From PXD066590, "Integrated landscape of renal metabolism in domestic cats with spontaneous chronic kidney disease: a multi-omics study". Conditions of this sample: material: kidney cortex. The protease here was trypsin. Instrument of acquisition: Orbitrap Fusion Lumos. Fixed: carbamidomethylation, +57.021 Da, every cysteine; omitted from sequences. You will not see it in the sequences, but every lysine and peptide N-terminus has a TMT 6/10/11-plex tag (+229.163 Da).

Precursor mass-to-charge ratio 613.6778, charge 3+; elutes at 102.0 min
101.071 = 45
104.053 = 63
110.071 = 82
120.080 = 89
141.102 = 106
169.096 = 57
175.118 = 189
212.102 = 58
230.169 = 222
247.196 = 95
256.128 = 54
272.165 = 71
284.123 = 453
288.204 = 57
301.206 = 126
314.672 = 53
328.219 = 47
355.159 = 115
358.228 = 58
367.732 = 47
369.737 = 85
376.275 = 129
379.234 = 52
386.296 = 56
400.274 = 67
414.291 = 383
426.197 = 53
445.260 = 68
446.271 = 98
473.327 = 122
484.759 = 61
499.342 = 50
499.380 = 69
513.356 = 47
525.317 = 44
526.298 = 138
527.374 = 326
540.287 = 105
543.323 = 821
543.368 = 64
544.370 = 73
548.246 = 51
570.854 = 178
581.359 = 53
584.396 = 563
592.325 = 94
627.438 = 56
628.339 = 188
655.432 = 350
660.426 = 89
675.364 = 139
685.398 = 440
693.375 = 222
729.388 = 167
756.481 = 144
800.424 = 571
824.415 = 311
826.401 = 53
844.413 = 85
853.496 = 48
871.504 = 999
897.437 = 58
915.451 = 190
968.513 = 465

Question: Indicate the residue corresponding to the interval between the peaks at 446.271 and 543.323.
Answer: The gap amounts to 97.052; the matching residue is proline (P) at residue mass 97.053.

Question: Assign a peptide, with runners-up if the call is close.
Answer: {"ALIGATDPADAAPGTIR": "99%"}

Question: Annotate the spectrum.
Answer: 141.10 internal PA-CO | 169.10 internal PA | 175.12 y1+ | 230.17 intact tag | 256.13 internal PGT | 272.17 y5++ | 284.12 internal DPA | 288.20 y2+ | 301.21 b1+ | 355.16 internal PADA | 386.30 a2+ | 414.29 b2+ | 426.20 internal PADAA | 446.27 y4+ | 484.76 y10++ | 499.38 a3+ | 525.32 y5-H2O+ | 526.30 y5-NH3+ | 527.37 b3+ | 543.32 y5+ | 584.40 b4+ | 627.44 a5+ | 655.43 b5+ | 685.40 y7+ | 756.48 b6+ | 800.42 y8+ | 853.50 b7-H2O+ | 871.50 b7+ | 968.51 y10+
Further peaks fit a co-eluting peptide: QSFTMVADTPENLR [z=3] - 445.26 b2+ | 592.33 b3+ | 628.34 y5+ | 693.38 b4+ | 729.39 y6+ | 824.42 b5+ | 844.41 y7+ | 915.45 y8+